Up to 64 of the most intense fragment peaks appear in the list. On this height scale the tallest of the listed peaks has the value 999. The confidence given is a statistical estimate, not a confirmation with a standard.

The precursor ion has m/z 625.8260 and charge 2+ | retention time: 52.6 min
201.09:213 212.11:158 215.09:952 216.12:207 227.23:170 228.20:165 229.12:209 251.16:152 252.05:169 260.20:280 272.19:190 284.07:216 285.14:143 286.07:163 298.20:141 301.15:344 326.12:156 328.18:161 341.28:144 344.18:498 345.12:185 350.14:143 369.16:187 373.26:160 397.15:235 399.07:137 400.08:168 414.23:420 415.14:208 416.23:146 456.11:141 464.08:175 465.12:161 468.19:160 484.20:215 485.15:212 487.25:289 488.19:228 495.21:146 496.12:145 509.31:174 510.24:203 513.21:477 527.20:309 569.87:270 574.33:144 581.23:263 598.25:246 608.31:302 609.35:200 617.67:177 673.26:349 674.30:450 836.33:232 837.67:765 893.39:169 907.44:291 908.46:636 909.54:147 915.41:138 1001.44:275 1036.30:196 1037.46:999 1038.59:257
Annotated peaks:
y2 260.20
y3 373.26
y4 487.25
y5 673.26
y6 836.33
y7 907.44
y8 1036.30
b2 215.09
b3 344.18
b3-H2O 326.12
b4-H2O 397.15
Suggested sequence: DVEAYWNILK
Assignment confidence: 99%
Explained intensity: 22%
Source protein: Polyketide synthase PksN (pksN, O31782)
Position in protein: 2593-2602
Species: Bacillus subtilis
Observed mass: 1249.637 Da

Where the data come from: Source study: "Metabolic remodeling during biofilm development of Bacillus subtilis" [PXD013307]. The origin of the sample is Bacillus subtilis subsp. subtilis NCIB 3610 = ATCC 6051 = DSM 10. Recorded for this sample: strain: NCIB 3610; material: pellicle biofilm cells; time: 32 h. The proteins underwent trypsin digestion. Peptide fragmentation: HCD. Fragments were measured at unit resolution, so match them within 0.5 m/z.